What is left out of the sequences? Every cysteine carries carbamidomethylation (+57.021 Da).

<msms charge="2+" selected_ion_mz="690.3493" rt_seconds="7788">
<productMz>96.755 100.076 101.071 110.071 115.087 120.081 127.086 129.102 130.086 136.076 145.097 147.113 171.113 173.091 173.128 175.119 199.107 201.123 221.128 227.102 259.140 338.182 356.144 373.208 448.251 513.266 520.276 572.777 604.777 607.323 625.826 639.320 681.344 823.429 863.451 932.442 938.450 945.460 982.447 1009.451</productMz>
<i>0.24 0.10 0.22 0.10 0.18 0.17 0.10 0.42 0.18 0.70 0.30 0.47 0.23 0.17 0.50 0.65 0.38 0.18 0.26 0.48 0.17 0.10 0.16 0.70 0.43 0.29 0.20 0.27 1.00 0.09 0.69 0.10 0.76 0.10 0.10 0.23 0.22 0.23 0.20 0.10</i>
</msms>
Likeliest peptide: EGVRDVFETATR - 90%
Chemical formula: C58H94N18O21 | Calculated mass: 1378.6841 Da | Mass error: -0.0 ppm | Explained intensity: 28% | Bonds covered: 5 of 11 | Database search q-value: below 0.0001 | Residues the ladder does not order: G2-R4, V6-E8, T9-T11
Peak labels: {"immonium F": 120.081, "y1": 175.119, "y2-NH3": 259.140, "y4": 448.251, "y11^2+": 625.826, "parent-H2O^2+": 681.344, "y7": 823.429, "b8": 932.442, "y8": 938.450}

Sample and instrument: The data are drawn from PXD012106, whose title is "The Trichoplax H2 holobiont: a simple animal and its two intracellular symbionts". Species: Trichoplax sp. H2. FASP digestion of pooled Trichoplax (10 or 30 animals), 0.8-3 ug peptide, nanoLC 75 cm C18 column with 460 min gradient, Q Exactive Plus. The sample: material: whole animals. Protease: trypsin. Note that fragmentation was by HCD.